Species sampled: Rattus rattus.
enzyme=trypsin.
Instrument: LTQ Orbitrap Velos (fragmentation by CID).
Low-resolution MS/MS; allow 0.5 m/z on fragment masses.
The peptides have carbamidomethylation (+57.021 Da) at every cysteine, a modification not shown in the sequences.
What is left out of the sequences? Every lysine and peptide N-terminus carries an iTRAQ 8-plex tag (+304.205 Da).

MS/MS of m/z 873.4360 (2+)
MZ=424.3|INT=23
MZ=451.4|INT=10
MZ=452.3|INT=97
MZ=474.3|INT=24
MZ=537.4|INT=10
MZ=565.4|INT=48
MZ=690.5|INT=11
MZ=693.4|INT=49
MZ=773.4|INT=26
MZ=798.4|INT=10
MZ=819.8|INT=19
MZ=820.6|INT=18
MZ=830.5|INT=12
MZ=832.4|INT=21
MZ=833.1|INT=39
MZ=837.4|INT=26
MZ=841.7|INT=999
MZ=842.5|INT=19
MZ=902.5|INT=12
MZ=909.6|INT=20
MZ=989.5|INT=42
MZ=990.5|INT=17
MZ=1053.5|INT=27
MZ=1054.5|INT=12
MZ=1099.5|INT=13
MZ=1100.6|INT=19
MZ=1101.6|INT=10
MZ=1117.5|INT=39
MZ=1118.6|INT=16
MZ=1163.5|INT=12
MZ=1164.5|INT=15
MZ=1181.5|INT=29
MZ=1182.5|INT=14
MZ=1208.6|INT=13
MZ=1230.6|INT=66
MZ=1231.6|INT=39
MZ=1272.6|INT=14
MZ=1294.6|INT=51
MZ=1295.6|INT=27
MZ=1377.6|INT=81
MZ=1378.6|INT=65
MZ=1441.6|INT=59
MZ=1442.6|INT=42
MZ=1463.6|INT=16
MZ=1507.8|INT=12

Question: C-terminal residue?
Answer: That is arginine (R).

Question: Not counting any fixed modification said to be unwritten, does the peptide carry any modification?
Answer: Yes - oxidation on M6.

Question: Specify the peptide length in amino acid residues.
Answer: The peptide has 12 residues.

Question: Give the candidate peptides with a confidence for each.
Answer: FIQSEM[+15.9949]SEAVER
Conf.: confident
Other candidates: nothing close

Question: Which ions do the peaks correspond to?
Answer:
y4: 474.3
y7: 837.4
y9: 1053.5
y10: 1181.5
y11: 1294.6
b1: 452.3
b2: 565.4
b3: 693.4
b5: 909.6
b8: 1272.6
y10-H2O: 1163.5
a1: 424.3
a2: 537.4
y9 isotope: 1054.5
y10 isotope: 1182.5
y11 isotope: 1295.6